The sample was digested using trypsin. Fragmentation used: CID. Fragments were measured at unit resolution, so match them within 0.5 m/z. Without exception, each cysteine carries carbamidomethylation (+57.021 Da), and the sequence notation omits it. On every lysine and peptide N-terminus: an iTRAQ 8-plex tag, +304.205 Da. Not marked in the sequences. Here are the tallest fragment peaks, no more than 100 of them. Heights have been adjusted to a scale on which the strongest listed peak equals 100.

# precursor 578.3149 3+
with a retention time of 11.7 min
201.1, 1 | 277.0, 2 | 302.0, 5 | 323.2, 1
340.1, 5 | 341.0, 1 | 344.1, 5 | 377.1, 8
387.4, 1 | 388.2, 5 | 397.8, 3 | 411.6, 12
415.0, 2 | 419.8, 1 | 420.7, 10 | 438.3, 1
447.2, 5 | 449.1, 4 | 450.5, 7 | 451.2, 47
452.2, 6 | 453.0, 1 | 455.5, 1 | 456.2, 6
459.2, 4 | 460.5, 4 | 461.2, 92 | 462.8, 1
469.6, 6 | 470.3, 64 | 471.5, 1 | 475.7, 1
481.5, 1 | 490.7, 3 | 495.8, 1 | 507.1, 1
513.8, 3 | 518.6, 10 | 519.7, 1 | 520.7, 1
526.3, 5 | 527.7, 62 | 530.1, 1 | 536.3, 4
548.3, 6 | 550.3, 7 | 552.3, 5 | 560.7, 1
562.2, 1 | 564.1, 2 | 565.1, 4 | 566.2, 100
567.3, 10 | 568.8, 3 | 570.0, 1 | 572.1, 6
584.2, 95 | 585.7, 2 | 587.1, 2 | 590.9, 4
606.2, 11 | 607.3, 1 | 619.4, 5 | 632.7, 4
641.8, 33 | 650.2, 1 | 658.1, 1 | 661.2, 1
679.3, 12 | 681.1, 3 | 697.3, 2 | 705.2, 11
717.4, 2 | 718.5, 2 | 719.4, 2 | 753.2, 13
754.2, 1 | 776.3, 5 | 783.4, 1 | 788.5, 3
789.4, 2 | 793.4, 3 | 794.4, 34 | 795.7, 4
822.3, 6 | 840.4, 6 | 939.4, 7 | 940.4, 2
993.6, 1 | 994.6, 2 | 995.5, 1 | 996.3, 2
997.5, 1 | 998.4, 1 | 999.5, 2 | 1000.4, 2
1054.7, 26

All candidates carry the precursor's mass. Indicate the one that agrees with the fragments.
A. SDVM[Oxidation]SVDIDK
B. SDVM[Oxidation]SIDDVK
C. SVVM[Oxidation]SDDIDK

Answer: A, SDVM[Oxidation]SVDIDK.

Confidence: 99%
Fragment ions:
451.2,y1
566.2,y2
679.3,y3
794.4,y4
447.2,y5²⁺
490.7,y6²⁺
606.2,b3
753.2,b4
840.4,b5
420.7,b5²⁺
939.4,b6
470.3,b6²⁺
527.7,b7²⁺
584.2,b8²⁺
641.8,b9²⁺
822.3,b5-H2O
411.6,b5-H2O²⁺
461.2,b6-H2O²⁺
518.6,b7-H2O²⁺
452.2,y1 13C
567.3,y2 13C
607.3,b3 13C
754.2,b4 13C
940.4,b6 13C